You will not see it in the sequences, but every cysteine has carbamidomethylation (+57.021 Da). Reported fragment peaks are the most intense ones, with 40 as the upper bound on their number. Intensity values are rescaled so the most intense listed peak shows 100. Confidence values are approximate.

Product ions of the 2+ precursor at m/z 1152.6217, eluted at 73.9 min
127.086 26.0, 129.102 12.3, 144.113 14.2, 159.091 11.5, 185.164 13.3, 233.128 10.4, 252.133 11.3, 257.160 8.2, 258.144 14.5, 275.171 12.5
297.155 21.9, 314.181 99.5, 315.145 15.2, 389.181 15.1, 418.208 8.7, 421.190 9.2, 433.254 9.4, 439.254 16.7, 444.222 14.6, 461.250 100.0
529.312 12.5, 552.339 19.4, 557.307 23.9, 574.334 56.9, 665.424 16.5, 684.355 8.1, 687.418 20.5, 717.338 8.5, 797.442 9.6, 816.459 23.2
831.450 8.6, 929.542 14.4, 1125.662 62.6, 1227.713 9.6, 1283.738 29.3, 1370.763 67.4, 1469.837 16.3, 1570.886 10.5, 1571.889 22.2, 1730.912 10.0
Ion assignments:
129.102 y(1)-18
159.091 immonium W
257.160 y(2)-18
258.144 y(2)-17
275.171 y(2)
297.155 b(3)-17
314.181 b(3)
315.145 int WQ
421.190 int FLC
433.254 a(4)
439.254 int PVIE
444.222 b(4)-17
461.250 b(4)
552.339 int PVIEI
557.307 b(5)-17
574.334 b(5)
665.424 int PVIEII
687.418 y(5)
717.338 b(6)-17
816.459 y(6)
929.542 y(7)
1125.662 y(9)
1283.738 y(11)
1370.763 y(12)
1469.837 y(13)
1570.886 y(14)
1730.912 b(16)
Top hit: AAK(+43.01)FLCTVSGTPVIEIIWQK
Confidence in the match: 90%
Next best: none close
PTMs: carbamylation on K3
Calculated monoisotopic mass: 2303.2348 Da
Error: -2.6 ppm
Matched intensity: 81%
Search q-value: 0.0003
Source protein: Titin (Ttn, A2ASS6)
Protein positions: 4455-4474
Organism: Mus musculus
Residues whose order the peaks leave open: A1-K3, G10-T11, P12-V13, I17-W18, Q19-K20

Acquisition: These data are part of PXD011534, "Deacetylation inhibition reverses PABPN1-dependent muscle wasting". The sample under study is from Mus musculus. The study asks how reduced PABPN1 levels cause muscle wasting by comparing proteome and acetylome of mouse muscles expressing shRNA against PABPN1 with control muscles. Acetylated peptides were enriched with anti-acetyl-lysine beads and analysed alongside total proteomes. Experimental condition: genotype: PABPN1 knockdown (shRNA); extract: acetyl-lysine peptide enrichment. The protease used was trypsin. The instrument was Q Exactive.